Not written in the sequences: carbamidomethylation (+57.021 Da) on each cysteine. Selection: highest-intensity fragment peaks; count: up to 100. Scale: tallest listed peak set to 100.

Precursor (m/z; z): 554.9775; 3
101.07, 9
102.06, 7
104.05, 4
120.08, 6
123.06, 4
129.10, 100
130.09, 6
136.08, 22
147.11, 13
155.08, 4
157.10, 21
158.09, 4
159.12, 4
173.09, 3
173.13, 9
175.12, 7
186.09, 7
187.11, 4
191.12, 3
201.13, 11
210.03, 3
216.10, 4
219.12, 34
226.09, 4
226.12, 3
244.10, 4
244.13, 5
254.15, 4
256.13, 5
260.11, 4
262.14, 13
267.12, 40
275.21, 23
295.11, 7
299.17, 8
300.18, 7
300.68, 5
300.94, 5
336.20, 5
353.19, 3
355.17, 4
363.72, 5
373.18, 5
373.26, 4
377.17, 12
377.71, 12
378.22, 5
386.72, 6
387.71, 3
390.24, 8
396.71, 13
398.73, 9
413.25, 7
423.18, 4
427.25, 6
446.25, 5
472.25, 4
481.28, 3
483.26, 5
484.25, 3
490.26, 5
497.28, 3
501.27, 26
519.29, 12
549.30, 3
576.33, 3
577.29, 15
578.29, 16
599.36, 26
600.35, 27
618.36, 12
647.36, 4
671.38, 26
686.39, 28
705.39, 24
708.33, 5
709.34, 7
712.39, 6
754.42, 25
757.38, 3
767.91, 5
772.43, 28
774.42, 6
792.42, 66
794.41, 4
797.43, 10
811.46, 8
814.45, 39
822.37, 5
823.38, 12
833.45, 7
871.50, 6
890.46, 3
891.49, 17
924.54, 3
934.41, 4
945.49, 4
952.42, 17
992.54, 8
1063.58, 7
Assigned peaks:
m/z 129.10: y1-H2O
m/z 792.42: y7
m/z 772.43: b8
m/z 600.35: b6
m/z 501.27: b5
m/z 671.38: b7
m/z 754.42: b8-H2O
m/z 705.39: y6
m/z 275.21: y2
m/z 891.49: y8
m/z 396.71: y7 2+
m/z 147.11: y1
m/z 519.29: y4
m/z 377.71: b8-H2O 2+
m/z 618.36: y5
m/z 390.24: y3
m/z 992.54: y9
m/z 102.06: immonium E
m/z 1063.58: y10
m/z 386.72: b8 2+
m/z 130.09: y1-NH3
m/z 871.50: b9
m/z 427.25: b9-H2O 2+
m/z 336.20: b7 2+
m/z 300.68: b6 2+
m/z 767.91: y15 2+
m/z 373.18: EDK internal
m/z 446.25: y8 2+
m/z 483.26: b5-H2O
m/z 187.11: y3-NH3 2+
m/z 355.17: EDK-H2O internal
m/z 472.25: VEDK internal
m/z 484.25: b5-NH3
m/z 549.30: precursor-NH3 3+
m/z 387.71: y7-H2O 2+
Match: KGDTVVATVSSVEDKK, 0.98
PTMs: none; Chemical formula: C70H123N19O27; Mass error: +16.3 ppm; Matched intensity: 48%; Backbone bonds with an ion: 12 of 15
Likely also present: GVENMSIDDK/2 at m/z 554.26, with b2 157.10, y2 262.14, y3 377.17, y4 490.26, y5 577.29, y6 708.33, y7 822.37

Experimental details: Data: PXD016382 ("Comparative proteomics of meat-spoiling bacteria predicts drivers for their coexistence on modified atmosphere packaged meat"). Sample details: material: bacterial cells; medium: meat simulation medium; time: exponential growth phase. Digestion enzyme: trypsin. Instrument and fragmentation method: Q Exactive HF-X, HCD.